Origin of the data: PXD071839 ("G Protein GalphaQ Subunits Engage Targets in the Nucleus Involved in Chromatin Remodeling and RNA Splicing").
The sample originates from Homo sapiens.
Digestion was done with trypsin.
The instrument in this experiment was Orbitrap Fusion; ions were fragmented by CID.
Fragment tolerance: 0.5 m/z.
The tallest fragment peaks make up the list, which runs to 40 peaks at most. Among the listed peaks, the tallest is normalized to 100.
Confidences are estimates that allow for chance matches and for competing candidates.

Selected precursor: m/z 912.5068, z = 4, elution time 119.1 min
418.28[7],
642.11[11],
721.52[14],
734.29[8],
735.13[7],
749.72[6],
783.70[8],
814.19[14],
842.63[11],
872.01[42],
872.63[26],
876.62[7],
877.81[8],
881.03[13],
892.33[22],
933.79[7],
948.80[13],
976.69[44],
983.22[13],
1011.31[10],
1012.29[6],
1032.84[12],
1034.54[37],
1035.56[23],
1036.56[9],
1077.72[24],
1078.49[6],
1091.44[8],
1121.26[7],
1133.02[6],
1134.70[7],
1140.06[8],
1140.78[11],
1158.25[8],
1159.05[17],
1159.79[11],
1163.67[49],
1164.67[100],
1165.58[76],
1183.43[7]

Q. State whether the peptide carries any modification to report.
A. Yes. Mods: a TMTpro tag on the N-terminus, a TMTpro tag on K5 and a TMTpro tag on K16.

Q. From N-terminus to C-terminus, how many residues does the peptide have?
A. The peptide has 24 residues.

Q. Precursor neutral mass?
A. It is 3645.998 Da, since (m/z − 1.00728) × 4 gives that value.

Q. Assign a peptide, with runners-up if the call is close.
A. [TMTpro]-ISTDK[TMTpro]ETNEGVLSVVK[TMTpro]PLNYEENR, probability 99%

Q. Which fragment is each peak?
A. 976.69 (y20(3+)), 872.01 (b16(3+)), 1034.54 (y8), 1035.56 (y8+i), 892.33 (b11(2+)), 721.52 (b4), 814.19 (b9(2+)), 948.80 (b12(2+)), 1032.84 (b14-18(2+)), 842.63 (b10(2+)), 642.11 (b6(2+)), 1011.31 (y15(2+)), 1091.44 (b15(2+)), 1183.43 (y18(2+)), 876.62 (y12(2+)), 1133.02 (y17(2+))

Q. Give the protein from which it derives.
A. Desmocollin-3 (DSC3, Q14574), residues 406 to 429.

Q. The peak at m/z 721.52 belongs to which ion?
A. The annotation at m/z 721.52 is b4, which stands for the first 4 residues (ISTD), charge 1+.

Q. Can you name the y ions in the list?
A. y8, y12, y15, y17, y18 and y20.